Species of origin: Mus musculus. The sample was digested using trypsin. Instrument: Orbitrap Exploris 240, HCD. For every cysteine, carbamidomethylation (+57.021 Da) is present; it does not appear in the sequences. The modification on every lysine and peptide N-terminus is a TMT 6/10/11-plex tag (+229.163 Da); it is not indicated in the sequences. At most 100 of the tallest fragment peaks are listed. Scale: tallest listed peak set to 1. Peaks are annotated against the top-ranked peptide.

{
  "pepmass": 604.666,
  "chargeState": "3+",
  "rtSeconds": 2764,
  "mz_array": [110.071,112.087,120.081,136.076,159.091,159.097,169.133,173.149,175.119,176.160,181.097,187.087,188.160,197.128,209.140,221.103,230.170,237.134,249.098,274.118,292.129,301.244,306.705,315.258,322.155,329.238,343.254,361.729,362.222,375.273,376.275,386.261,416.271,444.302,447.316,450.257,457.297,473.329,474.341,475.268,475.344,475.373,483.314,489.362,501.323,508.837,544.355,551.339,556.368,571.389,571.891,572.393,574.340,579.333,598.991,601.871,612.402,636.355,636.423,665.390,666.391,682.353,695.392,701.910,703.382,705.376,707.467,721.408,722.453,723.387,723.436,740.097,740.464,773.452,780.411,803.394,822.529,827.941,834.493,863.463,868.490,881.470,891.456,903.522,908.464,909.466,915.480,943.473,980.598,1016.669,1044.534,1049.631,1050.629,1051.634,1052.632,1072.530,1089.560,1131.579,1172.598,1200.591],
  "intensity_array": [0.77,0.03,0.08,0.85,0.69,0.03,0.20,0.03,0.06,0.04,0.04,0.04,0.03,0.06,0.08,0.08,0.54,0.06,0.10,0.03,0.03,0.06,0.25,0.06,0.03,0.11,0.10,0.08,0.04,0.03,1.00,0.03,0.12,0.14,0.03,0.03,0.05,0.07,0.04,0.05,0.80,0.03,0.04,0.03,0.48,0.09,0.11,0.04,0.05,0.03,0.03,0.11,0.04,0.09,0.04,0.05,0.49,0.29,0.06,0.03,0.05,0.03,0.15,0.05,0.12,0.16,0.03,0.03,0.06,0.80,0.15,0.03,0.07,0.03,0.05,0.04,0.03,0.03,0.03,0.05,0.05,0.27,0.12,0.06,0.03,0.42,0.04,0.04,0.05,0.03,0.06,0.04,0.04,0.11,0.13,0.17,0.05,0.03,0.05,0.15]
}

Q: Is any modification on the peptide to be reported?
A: Nope.

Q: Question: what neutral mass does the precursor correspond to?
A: The neutral mass is 1810.976 Da, from (m/z − 1.00728) × 3.

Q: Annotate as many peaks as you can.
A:
ion	m/z
y1	376.275
immonium Y	136.076
b5	723.387
y2	475.344
immonium H	110.071
immonium W	159.091
tag ion	230.170
y3	612.402
b6	909.466
b4	636.355
a6	881.470
y3 2+	306.705
b7	1072.530
b5-H2O	705.376
y4-NH3	723.436
b8	1200.591
a5	695.392
b6-H2O	891.456
b2	416.271
b1	329.238
b3	579.333
int. HV-CO	209.140
y4	740.464
a1	301.244
a7	1044.534
int. HV	237.134
y4-H2O	722.453
y5	903.522
a8	1172.598
y4-NH3 2+	362.222
p-NH3 3+	598.991
a3	551.339
int. YQ	292.129
int. SW	274.118

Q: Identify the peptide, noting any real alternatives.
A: VSYGSWYQHVK (confidence 99%)

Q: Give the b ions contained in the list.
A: b1, b2, b3, b4, b5, b6, b7 and b8.

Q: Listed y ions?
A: y1, y2, y3, y4 and y5.

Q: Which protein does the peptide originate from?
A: Sulfotransferase 1A1 (Sult1a1, P52840), residues 163 to 173; number of other genes with the same peptide: 1.

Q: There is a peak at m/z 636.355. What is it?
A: m/z 636.355 corresponds to b4, i.e. the first 4 residues (VSYG), charge 1+.